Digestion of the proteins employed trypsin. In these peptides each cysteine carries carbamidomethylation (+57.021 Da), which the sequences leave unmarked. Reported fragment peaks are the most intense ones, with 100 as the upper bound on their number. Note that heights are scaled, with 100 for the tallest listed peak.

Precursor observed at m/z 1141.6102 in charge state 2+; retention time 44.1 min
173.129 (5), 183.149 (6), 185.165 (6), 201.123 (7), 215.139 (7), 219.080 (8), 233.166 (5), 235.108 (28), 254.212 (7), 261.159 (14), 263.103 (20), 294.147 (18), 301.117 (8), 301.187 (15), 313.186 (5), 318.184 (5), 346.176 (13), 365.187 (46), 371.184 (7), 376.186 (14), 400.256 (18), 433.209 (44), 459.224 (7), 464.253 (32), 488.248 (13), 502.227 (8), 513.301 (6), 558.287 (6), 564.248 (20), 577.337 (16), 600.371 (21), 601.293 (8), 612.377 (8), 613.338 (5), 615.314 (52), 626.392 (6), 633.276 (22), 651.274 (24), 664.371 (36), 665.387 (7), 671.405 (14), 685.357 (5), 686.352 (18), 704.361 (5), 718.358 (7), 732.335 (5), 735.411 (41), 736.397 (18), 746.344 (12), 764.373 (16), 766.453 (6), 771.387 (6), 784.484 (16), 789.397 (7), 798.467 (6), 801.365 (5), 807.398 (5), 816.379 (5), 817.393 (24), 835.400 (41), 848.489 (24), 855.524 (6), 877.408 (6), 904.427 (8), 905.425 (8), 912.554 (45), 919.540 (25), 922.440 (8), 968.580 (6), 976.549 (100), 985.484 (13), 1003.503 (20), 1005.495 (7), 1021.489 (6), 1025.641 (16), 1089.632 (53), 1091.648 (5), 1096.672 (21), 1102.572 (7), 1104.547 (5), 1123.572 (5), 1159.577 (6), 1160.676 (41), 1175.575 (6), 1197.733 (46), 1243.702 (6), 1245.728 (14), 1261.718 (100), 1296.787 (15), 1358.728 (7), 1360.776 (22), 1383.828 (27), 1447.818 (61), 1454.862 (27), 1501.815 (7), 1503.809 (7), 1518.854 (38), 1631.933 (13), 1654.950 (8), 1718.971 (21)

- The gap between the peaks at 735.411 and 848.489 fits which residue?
  The gap amounts to 113.078; the matching residue is leucine or isoleucine (L/I) at residue mass 113.084.

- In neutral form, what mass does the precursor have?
  2281.206 Da, from (m/z − 1.00728) × 2.

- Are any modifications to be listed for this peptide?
  Yes, it is modified: oxidation on M22.

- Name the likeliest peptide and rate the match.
  DFLGMSLASVTAIGAIASLVAM[Oxidation]K, probability 0.99

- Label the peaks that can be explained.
  976.55 = y10, 1261.72 = y13, 1447.82 = y15, 1089.63 = y11, 365.19 = y3, 912.55 = y10-CH4SO, 433.21 = b4, 735.41 = y7, 1160.68 = y12, 835.40 = b8, 1518.85 = y16, 664.37 = y6, 464.25 = y4, 235.11 = a2, 1454.86 = y16-CH4SO, 1383.83 = y15-CH4SO, 651.27 = b6, 817.39 = b8-H2O, 848.49 = y8, 633.28 = b6-H2O, 1360.78 = y14, 1718.97 = y18, 600.37 = y6-CH4SO, 1096.67 = y12-CH4SO, 263.10 = b2, 564.25 = b5, 400.26 = y4-CH4SO, 294.15 = y2, 577.34 = y5, 1025.64 = y11-CH4SO, 764.37 = b7, 301.19 = y3-CH4SO, 1296.79 = y14-CH4SO, 261.16 = int FL, 376.19 = b3, 671.41 = y7-CH4SO, 1631.93 = y17, 905.43 = b9-H2O isotope, 904.43 = b9-H2O, 922.44 = b9, 219.08 = int MS, 201.12 = int SL, 1501.82 = y16-NH3, 855.52 = y9-CH4SO, 1243.70 = y13-H2O, 1175.58 = b12-H2O, 173.13 = int SL-CO, 233.17 = int FL-CO, 318.18 = int FLG, 1104.55 = b11-H2O, 313.19 = int AIGA